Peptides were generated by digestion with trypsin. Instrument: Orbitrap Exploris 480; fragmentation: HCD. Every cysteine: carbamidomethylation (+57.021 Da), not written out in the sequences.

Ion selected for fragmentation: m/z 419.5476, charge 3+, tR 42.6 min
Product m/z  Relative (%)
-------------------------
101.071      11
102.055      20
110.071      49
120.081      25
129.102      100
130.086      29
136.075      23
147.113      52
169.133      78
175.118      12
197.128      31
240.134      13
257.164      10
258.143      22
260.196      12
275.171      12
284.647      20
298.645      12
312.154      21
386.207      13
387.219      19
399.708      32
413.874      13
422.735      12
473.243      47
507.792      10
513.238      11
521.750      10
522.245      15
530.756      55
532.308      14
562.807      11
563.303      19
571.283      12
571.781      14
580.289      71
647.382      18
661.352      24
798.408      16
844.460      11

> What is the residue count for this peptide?
Residues: 10.

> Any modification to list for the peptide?
No.

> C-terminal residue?
Lysine, i.e. K.

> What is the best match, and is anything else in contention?
PVDFHEKEQK (confident, 99%)

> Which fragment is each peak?
129.102 = y1-H2O, 169.133 = a2, 580.289 = y9 2+, 530.756 = y8 2+, 147.113 = y1, 110.071 = immonium H, 473.243 = y7 2+, 399.708 = y6 2+, 197.128 = b2, 130.086 = y1-NH3, 120.081 = immonium F, 661.352 = y5, 258.143 = y2-NH3, 312.154 = b3, 102.055 = immonium E, 798.408 = y6, 522.245 = y8-NH3 2+, 532.308 = y4, 571.781 = y9-NH3 2+, 413.874 = precursor-NH3 3+, 386.207 = y3-H2O, 275.171 = y2, 298.645 = b5 2+, 571.283 = y9-H2O 2+, 101.071 = immonium Q, 521.750 = y8-H2O 2+